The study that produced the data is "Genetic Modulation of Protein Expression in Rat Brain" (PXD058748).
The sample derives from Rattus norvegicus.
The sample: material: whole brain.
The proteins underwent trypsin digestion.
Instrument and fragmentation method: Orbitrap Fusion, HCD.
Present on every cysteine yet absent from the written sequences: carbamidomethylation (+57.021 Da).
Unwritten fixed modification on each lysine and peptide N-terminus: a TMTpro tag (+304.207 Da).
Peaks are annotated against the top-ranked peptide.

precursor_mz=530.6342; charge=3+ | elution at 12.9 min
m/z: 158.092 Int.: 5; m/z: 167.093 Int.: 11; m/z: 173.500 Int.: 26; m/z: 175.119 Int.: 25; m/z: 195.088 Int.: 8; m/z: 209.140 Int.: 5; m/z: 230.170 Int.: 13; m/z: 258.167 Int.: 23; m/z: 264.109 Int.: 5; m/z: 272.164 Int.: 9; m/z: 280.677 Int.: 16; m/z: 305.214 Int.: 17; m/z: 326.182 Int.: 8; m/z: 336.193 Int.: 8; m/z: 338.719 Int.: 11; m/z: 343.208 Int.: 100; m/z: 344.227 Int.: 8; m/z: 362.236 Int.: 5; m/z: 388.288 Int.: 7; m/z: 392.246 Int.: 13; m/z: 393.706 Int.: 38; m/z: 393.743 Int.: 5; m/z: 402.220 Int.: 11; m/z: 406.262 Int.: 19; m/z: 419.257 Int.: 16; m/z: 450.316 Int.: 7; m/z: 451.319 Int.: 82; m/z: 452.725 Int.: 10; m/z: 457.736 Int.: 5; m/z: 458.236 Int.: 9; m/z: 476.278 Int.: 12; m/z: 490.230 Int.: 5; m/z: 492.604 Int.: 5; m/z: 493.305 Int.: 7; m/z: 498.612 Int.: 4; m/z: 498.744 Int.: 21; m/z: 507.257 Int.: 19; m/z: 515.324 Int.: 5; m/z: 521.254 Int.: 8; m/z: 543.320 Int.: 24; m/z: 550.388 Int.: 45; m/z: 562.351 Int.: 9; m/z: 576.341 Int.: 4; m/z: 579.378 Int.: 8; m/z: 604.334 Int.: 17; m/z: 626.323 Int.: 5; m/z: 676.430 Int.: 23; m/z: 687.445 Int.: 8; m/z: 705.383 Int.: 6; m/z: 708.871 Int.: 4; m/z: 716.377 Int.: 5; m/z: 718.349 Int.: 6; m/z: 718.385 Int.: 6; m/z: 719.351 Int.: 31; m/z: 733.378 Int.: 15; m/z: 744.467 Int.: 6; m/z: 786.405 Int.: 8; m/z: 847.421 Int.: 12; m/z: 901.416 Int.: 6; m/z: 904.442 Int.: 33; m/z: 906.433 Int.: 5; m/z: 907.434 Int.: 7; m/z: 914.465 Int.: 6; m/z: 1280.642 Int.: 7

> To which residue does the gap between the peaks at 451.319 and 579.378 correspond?
The separation is 128.059, consistent with glutamine (Q) at residue mass 128.059.

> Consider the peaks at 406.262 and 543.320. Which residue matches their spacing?
The gap is 137.058, which matches histidine (H), residue mass 137.059.

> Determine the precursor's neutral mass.
1588.881 Da, obtained as 3 × (m/z − 1.00728).

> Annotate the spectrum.
451.319 = y(1); 579.378 = y(2); 676.430 = y(3); 338.719 = y(3)++; 406.262 = b(1); 543.320 = b(2); 272.164 = b(2)++; 336.193 = b(3)++; 786.405 = b(4); 393.706 = b(4)++; 914.465 = b(5); 457.736 = b(5)++; 562.351 = y(2)-NH3; 515.324 = a(2); 305.214 = whole tag

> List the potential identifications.
THQDQPQK
Assignment confidence: 99%

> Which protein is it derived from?
Voltage-dependent calcium channel subunit alpha-2/delta-2 (Cacna2d2, Q8CFG6), residues 866 to 873.